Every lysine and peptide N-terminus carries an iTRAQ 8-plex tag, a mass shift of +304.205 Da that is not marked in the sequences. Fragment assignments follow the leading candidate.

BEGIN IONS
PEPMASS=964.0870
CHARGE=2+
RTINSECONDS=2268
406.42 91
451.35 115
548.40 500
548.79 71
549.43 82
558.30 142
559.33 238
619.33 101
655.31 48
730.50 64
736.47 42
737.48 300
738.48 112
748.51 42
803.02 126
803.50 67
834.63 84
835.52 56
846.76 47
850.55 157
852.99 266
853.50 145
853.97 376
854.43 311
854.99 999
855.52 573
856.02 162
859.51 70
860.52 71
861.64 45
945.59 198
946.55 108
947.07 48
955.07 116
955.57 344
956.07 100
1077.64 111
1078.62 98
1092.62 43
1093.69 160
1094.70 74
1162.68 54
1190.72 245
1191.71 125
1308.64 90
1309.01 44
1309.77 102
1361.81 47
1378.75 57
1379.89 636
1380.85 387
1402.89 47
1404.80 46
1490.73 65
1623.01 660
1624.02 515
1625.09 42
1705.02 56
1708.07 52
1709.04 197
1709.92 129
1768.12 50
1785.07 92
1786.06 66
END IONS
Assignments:
y1 +K 451.35
y2 +P 548.40
y3 +A 619.33
y5 +SQ 834.63
y7 +NE 1077.64
y8 +L 1190.72
b1 +K 737.48
b2 +L 850.55
b4 +NE 1093.69
b6 +SQ 1308.64
b7 +A 1379.89
y4-NH3 730.50
y6-H2O 945.59
b5-H2O 1162.68
b7-H2O 1361.81
prec-H2O++ 955.57
b1 isotope 738.48
y5 isotope 835.52
y6-H2O isotope 946.55
b4 isotope 1094.70
y8 isotope 1191.71
b7 isotope 1380.85
Rank 1: KLNESQAPK, probability 98%
Mods: only the fixed ones
Elemental formula: C64[13C]21H147N22[15N]3O24
Calculated mass: 1926.1666 Da
Intensity explained: 38%
Backbone bonds with an ion: 6 of 8
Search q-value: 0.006
Precursor neutral mass: 1926.159 Da

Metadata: Material from Mus musculus was analysed. Sample details: strain: Ht22; material: cells; extract: PI3K p85 immunoprecipitate; mixed channels: astrocyte conditioned media x3, cell-free media x3, blocking-peptide negative control. The peptides result from digestion with trypsin. Measured on Orbitrap Fusion (CID). Fragments were measured at unit resolution, so match them within 0.5 m/z.